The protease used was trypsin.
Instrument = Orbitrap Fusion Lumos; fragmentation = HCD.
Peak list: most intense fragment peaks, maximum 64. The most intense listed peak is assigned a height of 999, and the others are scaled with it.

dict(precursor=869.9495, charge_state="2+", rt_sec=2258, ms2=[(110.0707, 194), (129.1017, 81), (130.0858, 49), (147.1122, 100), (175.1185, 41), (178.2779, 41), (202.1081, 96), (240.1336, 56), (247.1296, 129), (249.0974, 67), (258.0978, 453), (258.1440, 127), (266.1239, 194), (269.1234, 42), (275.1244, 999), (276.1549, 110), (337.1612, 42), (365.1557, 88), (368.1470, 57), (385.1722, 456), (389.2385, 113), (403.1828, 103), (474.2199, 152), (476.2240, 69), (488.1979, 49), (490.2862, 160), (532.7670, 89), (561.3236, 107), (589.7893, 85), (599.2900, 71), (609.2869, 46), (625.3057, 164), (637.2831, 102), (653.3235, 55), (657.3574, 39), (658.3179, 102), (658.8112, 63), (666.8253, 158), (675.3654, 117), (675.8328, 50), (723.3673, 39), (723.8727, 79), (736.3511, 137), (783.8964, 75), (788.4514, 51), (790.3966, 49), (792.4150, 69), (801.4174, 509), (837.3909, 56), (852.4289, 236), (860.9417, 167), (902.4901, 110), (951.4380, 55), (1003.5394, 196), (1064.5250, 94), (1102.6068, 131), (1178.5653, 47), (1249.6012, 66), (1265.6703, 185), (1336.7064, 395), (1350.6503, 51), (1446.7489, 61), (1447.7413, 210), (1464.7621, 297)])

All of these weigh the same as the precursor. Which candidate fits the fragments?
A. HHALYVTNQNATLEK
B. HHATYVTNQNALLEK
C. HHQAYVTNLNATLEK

C; HHQAYVTNLNATLEK. A count of matched b and y ions gives 17 for A, 8 for B and 30 for C.

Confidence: 99%
Explained peaks: Imm-H = 110.0707, y1-H2O = 129.1017, y1-NH3 = 130.0858, y1 = 147.1122, a2 = 247.1296, y2-H2O = 258.1440, internal HQ = 266.1239, b2 = 275.1244, y2 = 276.1549, internal HQA = 337.1612, b3-H2O = 385.1722, y3 = 389.2385, b3 = 403.1828, b4 = 474.2199, b8 2+ = 476.2240, y4 = 490.2862, b9 2+ = 532.7670, y5 = 561.3236, b10 2+ = 589.7893, a5 = 609.2869, b11 2+ = 625.3057, b5 = 637.2831, y6-H2O = 657.3574, b12-H2O 2+ = 666.8253, y6 = 675.3654, b12 2+ = 675.8328, b13-H2O 2+ = 723.3673, b6 = 736.3511, y7 = 788.4514, y14-H2O 2+ = 792.4150, y14 2+ = 801.4174, b7 = 837.3909, prec-H2O 2+ = 860.9417, y8 = 902.4901, b8 = 951.4380, y9 = 1003.5394, b9 = 1064.5250, y10 = 1102.6068, b10 = 1178.5653, b11 = 1249.6012, y11 = 1265.6703, y12 = 1336.7064, b12 = 1350.6503, y13-H2O = 1446.7489, y13-NH3 = 1447.7413, y13 = 1464.7621